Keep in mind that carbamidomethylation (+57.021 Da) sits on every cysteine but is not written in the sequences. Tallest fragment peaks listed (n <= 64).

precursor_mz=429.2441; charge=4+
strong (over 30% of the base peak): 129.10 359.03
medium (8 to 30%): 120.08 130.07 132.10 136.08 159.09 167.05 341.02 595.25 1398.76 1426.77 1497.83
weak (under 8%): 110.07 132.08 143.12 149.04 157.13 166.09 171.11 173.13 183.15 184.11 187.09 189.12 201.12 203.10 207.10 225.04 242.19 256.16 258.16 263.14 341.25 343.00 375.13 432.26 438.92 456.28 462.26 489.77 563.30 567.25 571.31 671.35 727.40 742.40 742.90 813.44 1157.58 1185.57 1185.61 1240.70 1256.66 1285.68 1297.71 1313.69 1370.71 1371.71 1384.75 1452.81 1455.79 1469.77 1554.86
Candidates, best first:
1. IKVDDNKKLGEWVGL (99%)
Mods: none | Molecular formula: C78H128N20O23 | Precursor error: +0.7 ppm | Bond coverage: 9 of 14 | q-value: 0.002 | Taxon: Mus musculus
Peaks accounted for: 132.10 y1, 1398.76 a12, 1426.77 b12, 159.09 imm(W), 189.12 y2, 242.19 b2, 571.31 b5, 1240.70 b11, 341.25 b3, 171.11 y2-H2O, 456.28 b4, 813.44 b7

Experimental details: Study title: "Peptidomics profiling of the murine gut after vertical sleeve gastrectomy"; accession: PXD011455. Species of origin: Mus musculus. The sample: extract: 80% acetonitrile supernatant, HLB solid phase extraction, reduced and alkylated peptides. The peptides went into the measurement without being digested by a protease. The experiment used Q Exactive as its mass spectrometer.